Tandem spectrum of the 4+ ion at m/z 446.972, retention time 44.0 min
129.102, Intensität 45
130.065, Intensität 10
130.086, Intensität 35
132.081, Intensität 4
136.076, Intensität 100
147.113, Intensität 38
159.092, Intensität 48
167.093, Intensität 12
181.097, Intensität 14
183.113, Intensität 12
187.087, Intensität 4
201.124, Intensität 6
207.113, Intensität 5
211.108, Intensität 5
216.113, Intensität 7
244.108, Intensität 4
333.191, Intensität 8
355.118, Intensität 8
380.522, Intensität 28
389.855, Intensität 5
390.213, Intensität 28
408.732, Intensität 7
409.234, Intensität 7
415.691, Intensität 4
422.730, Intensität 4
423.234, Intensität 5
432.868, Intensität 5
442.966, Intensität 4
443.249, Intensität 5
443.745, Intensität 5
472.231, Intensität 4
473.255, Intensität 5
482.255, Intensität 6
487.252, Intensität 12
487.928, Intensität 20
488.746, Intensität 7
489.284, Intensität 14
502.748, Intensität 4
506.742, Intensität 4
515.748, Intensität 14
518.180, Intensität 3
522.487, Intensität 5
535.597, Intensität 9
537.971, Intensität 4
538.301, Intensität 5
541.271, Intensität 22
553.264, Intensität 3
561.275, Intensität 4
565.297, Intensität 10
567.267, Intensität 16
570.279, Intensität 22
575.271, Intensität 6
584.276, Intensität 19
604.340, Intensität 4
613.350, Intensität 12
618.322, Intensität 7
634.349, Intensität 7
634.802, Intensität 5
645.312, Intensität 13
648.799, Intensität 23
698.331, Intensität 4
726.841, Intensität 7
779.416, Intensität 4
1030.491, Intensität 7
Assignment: (cam)-YC(cam)HVGRLSHEVGWK
Confidence: more likely than not
Runners-up: YC(cam)H(cam)VGRLSHEVGWK (less likely)
Same sequence; the site is what is uncertain.
Protein: Large ribosomal subunit protein uL13 (LOC113507777, A0A7E5X019) | Protein positions: 137-150 | Taxon: Trichoplusia ni
Labelled peaks (top candidate): 129.10 -> y1-H2O+; 130.09 -> y1-NH3+; 136.08 -> imm Y; 147.11 -> y1+; 159.09 -> imm W; 183.11 -> internal-LS-H2O; 201.12 -> internal-LS; 216.11 -> internal-GW-CO; 244.11 -> internal-GW; 333.19 -> y2+; 389.86 -> b9+++; 390.21 -> y3+; 415.69 -> b6++; 423.23 -> y11+++; 432.87 -> b10+++; 472.23 -> b7++; 489.28 -> y4+; 506.74 -> b8-H2O++; 515.75 -> b8++; 518.18 -> b3+; 575.27 -> b9-H2O++; 584.28 -> b9++; 618.32 -> y5+; 634.35 -> y11++; 648.80 -> b10++; 698.33 -> b11++; 726.84 -> b12++; 1030.49 -> b8+

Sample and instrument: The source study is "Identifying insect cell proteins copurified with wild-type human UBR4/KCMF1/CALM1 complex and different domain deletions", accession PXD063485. This one is from Trichoplusia ni. The sample: strain: High Five cells; material: purified recombinant human UBR4/KCMF1/CALM1 complex with copurified insect proteins; extract: HisTrap affinity and size-exclusion purification. Protease for the digest: trypsin. Setup: Orbitrap Exploris 480, HCD.